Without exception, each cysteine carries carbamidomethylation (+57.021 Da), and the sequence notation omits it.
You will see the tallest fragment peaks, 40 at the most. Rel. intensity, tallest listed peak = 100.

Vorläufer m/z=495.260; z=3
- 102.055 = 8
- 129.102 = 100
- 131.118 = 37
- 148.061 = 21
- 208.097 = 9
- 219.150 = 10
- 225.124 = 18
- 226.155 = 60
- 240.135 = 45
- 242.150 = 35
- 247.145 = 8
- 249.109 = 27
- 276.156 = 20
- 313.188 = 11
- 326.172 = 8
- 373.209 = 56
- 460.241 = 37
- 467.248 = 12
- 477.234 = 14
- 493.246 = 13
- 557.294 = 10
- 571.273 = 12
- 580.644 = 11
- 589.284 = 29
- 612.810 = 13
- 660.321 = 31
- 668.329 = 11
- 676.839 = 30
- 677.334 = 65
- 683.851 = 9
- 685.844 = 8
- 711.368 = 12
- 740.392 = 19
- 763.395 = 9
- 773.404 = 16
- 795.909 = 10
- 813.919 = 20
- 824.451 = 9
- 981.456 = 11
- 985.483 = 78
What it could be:
#1 LQEKPDLAESPKE 99%
Chemical formula: C64H106N16O24; Matched intensity: 62%; Bond coverage: 11 of 12; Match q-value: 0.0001; Protein's organism: Homo sapiens; Precursor neutral mass: 1482.758 Da
Ions assigned: 148.061 (y1), 276.156 (y2), 373.209 (y3), 460.241 (y4), 589.284 (y5), 660.321 (y6), 773.404 (y7), 985.483 (y9), 493.246 (y9^2), 557.294 (y10^2), 685.844 (y12^2), 242.150 (b2), 711.368 (b6), 824.451 (b7), 571.273 (y5-H2O), 612.810 (y11-H2O^2), 676.839 (y12-H2O^2), 677.334 (y12-NH3^2), 225.124 (b2-NH3), 226.155 (int(KP)), 313.188 (int(SPK)), 326.172 (int(PDL)), 102.055 (immonium E)

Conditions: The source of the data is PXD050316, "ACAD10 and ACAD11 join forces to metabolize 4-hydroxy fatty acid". The sample was sourced from Homo sapiens. enzyme=Glu-C. Precursors were fragmented using HCD; instrument: Orbitrap Fusion Lumos.